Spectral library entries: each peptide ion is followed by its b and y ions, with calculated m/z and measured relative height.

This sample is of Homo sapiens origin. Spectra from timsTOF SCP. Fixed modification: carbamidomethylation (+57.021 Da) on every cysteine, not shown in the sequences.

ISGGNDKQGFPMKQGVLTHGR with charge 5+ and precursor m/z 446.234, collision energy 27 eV
232.140; 21 = y2
369.199; 54 = y3
434.243; 52 = y8++
470.247; 54 = y4
498.291; 61 = y9++
583.331; 100 = y5
612.338; 70 = y11++
672.331; 24 = b7
682.399; 46 = y6
714.382; 38 = y13++
739.421; 30 = y7
867.480; 59 = y8
995.574; 39 = y9

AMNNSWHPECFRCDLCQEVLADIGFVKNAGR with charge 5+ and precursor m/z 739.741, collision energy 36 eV
317.128; 47 = b3
396.230; 44 = y7++
417.220; 46 = y4
424.741; 51 = y8++
481.283; 19 = y9++
518.203; 23 = b5
545.315; 100 = y5
574.315; 64 = y11++
630.857; 33 = y12++
644.384; 46 = y6
680.391; 41 = y13++
744.912; 44 = y14++
791.452; 39 = y7
848.474; 44 = y8
888.957; 45 = y16++
961.558; 32 = y9
1147.622; 41 = y11

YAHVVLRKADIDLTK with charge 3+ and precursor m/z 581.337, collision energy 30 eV
342.197; 27 = b6++
361.245; 53 = y3
372.167; 100 = b3
471.235; 48 = b4
476.271; 62 = y4
484.295; 62 = b8++
570.303; 50 = b5
586.854; 62 = y10++
589.356; 39 = y5
636.388; 75 = y11++
683.388; 47 = b6
685.922; 50 = y12++
691.383; 31 = b12++
704.383; 18 = y6
747.925; 46 = b13++
754.451; 46 = y13++
967.584; 7 = b8

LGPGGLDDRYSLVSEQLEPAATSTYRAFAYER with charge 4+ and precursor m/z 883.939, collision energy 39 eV
467.225; 31 = y3
495.293; 31 = b6
538.262; 65 = y4
588.793; 41 = y9++
632.309; 64 = y10++
672.351; 61 = b13++
682.833; 48 = y11++
718.352; 62 = y12++
753.870; 42 = y13++
756.367; 10 = y6
802.397; 79 = y14++
844.418; 37 = b16++
866.918; 64 = y15++
881.448; 45 = b9
923.460; 100 = y16++
987.489; 68 = y17++
1049.526; 11 = b20++
1095.527; 57 = y19++

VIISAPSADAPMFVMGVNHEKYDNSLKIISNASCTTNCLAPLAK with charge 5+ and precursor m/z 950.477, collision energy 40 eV
213.160; 40 = b2
326.244; 41 = b3
331.234; 40 = y3
413.276; 51 = b4
428.287; 100 = y4
443.744; 58 = y8++
484.313; 38 = b5
494.268; 37 = y9++
499.324; 35 = y5
544.792; 33 = y10++
612.408; 23 = y6
668.323; 40 = y12++
668.398; 43 = b7
703.842; 25 = y13++
772.439; 44 = y7
886.482; 40 = y8
987.529; 25 = y9
1088.577; 19 = y10

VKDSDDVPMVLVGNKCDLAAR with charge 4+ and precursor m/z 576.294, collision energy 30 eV
246.156; 59 = y2
317.193; 32 = y3
343.198; 62 = b3
417.219; 74 = y7++
428.706; 66 = b8++
430.230; 46 = b4
430.277; 35 = y4
474.240; 46 = y8++
502.751; 58 = y9++
543.760; 36 = b10++
545.257; 6 = b5
545.304; 42 = y5
552.285; 39 = y10++
600.302; 21 = b11++
608.827; 46 = y11++
658.361; 88 = y12++
660.284; 14 = b6
705.335; 100 = y6
723.881; 31 = y13++
759.352; 15 = b7
772.408; 71 = y14++
833.430; 35 = y7
947.473; 28 = y8
987.445; 41 = b9
1004.494; 15 = y9
1103.563; 29 = y10

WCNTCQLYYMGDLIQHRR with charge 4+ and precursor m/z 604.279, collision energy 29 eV
347.117; 47 = b2
411.756; 82 = y6++
461.160; 35 = b3
497.781; 100 = y8++
562.208; 46 = b4
563.301; 56 = y9++
644.833; 70 = y10++
722.238; 28 = b5
726.364; 40 = y11++
782.906; 67 = y12++
850.297; 6 = b6
963.381; 14 = b7

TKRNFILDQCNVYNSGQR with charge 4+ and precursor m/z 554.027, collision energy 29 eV
303.178; 55 = y2
360.199; 69 = y3
380.727; 28 = b6++
412.206; 21 = y7++
437.269; 41 = b7++
447.231; 72 = y4
494.782; 20 = b8++
500.294; 20 = b4
558.812; 59 = b9++
561.274; 100 = y5
638.827; 37 = b10++
647.362; 42 = b5
695.848; 58 = b11++
724.337; 40 = y6
745.383; 31 = b12++
760.446; 33 = b6
823.406; 39 = y7
826.914; 41 = b13++
873.531; 11 = b7
937.449; 10 = y8
988.557; 12 = b8

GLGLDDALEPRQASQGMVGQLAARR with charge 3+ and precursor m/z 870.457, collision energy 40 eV
228.134; 57 = b3
341.218; 25 = b4
402.257; 77 = y3
456.245; 23 = b5
571.272; 54 = b6
633.328; 100 = b12++
637.343; 58 = y12++
714.437; 34 = y6
771.458; 55 = y7
863.468; 66 = y16++

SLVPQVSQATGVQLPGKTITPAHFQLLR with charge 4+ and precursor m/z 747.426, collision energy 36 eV
300.192; 64 = b3
407.240; 56 = y6++
491.285; 100 = y8++
525.303; 59 = b5
529.346; 23 = y4
541.809; 55 = y9++
598.351; 24 = y10++
676.414; 58 = y5
741.433; 50 = y13++
789.959; 87 = y14++
813.473; 81 = y6
846.501; 57 = y15++
884.510; 32 = y7
896.502; 62 = b18++
981.563; 83 = y8
988.576; 79 = y18++
1074.618; 55 = y20++
1082.611; 8 = y9
1231.698; 22 = y23++

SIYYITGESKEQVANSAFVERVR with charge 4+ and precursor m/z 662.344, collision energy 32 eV
364.187; 50 = b3
527.250; 62 = b4
539.294; 61 = y9++
574.812; 50 = y10++
624.346; 54 = y11++
640.334; 33 = b5
658.399; 45 = y5
688.376; 82 = y12++
741.382; 56 = b6
752.897; 100 = y13++
876.505; 17 = y7
953.492; 31 = y17++
1004.016; 47 = y18++

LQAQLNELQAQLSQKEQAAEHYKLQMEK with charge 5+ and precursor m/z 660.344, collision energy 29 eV
441.246; 24 = b4
470.252; 41 = y7++
538.781; 51 = y8++
554.330; 86 = b5
638.821; 9 = y10++
648.339; 36 = y5
668.373; 21 = b6
674.340; 100 = y11++
738.369; 71 = y12++
776.433; 44 = y6
797.415; 25 = b7
847.465; 54 = b15++
910.499; 40 = b8
939.497; 49 = y7

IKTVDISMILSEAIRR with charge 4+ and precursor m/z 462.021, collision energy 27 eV
422.754; 100 = y7++
515.341; 37 = y4
544.816; 33 = y9++
557.329; 94 = b5
588.332; 86 = y10++
731.416; 93 = y6